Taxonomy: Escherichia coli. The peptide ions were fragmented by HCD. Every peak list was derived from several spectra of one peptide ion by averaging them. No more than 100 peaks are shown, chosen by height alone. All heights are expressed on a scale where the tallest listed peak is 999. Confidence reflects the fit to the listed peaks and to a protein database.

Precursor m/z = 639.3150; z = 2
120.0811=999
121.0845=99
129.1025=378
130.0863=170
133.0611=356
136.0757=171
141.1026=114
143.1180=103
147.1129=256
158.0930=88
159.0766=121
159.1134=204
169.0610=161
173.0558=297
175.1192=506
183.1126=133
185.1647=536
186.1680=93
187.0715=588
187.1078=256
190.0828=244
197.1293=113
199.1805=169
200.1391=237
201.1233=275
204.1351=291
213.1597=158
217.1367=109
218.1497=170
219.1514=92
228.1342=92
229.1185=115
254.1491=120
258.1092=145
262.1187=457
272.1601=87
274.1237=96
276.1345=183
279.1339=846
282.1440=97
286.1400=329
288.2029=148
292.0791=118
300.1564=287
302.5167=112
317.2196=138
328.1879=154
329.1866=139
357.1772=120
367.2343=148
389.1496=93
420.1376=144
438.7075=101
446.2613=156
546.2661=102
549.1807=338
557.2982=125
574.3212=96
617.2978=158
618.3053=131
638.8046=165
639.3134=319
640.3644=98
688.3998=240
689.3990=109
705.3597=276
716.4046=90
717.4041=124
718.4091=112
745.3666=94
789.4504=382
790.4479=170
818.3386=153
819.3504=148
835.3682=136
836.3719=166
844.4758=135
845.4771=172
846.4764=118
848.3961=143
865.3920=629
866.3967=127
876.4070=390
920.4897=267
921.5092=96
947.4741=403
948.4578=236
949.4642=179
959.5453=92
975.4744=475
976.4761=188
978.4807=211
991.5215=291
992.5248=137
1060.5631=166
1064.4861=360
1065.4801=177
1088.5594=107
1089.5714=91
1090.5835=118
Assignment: EGLIC(+57.02)MQEIGK [almost certain, 99%]
PTMs: carbamidomethylation on C5
Chemical formula: C53H92N14O18S2
Calculated mass: 1276.6155 Da
Explained intensity: 25%
Cleavages seen: 9 of 10
Source protein: Uncharacterized protein YggL (yggL, P38521)
Ion assignments: y1-H2O (129.1025), y1-NH3 (130.0863), y1 (147.1129), a2 (159.0766), b2-H2O (169.0610), b2 (187.0715), y2-NH3 (187.1078), y2 (204.1351), a3 (272.1601), b3-H2O (282.1440), b3 (300.1564), y3 (317.2196), int(MQE) (389.1496), int(C(+57.02)MQ) (420.1376), y4 (446.2613), int(C(+57.02)MQE) (549.1807), y5-NH3 (557.2982), y5 (574.3212), parent(2+) (639.3134), y6 (705.3597), y7 (865.3920), y7 isotope (866.3967), y8 (978.4807)